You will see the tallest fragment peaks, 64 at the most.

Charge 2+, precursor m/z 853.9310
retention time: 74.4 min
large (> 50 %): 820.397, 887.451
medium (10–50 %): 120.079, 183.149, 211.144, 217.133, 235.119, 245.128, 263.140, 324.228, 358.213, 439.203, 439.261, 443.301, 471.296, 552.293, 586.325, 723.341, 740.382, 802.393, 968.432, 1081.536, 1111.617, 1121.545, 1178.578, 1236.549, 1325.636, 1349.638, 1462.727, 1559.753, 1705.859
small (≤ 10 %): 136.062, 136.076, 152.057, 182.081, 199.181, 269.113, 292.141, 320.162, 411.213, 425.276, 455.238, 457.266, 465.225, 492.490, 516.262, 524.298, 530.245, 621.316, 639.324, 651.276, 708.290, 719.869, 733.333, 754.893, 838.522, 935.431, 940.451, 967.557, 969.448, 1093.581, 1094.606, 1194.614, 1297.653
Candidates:
* FPLIDSVDPHGFISY | 0.99
Modifications: none | Elemental formula: C82H115N17O23 | Theoretical neutral mass: 1705.8352 Da | Precursor error: +7.2 ppm | Share of listed intensity explained: 74% | Bonds covered: 13 of 14 | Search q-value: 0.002
Ion assignments: immonium F at 120.079 | immonium Y at 136.076 | y1 at 182.081 | internal PL-CO at 183.149 | internal PL at 211.144 | a2 at 217.133 | internal PH at 235.119 | b2 at 245.128 | y2 at 269.113 | internal PHG at 292.141 | internal PLI at 324.228 | b3 at 358.213 | a4 at 443.301 | internal HGFI at 455.238 | b4 at 471.296 | internal PHGFI at 552.293 | b5 at 586.325 | internal PHGFIS at 639.324 | b13²⁺ at 719.869 | y6 at 723.341 | y7-H2O at 802.393 | y7 at 820.397 | b8 at 887.451 | y8 at 935.431 | b10 at 1121.545 | b11 at 1178.578 | y11 at 1236.549 | a12 at 1297.653 | b12 at 1325.636 | y12 at 1349.638 | y13 at 1462.727 | y14 at 1559.753

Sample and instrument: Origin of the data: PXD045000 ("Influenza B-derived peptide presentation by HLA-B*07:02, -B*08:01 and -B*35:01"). Sample organism: Homo sapiens. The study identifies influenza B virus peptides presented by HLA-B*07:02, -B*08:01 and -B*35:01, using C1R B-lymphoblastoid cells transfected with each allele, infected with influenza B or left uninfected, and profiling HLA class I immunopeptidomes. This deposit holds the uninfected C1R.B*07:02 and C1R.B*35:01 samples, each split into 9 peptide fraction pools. Sample details: strain: C1R.B*35:01; material: B-lymphoblastoid cells; genotype: transfected with HLA-B*35:01; treatment: uninfected; extract: HLA class I peptides immunopurified with W6/32 antibody; fraction: pool 2. The peptides were analyzed without enzymatic digestion. Run on Q Exactive.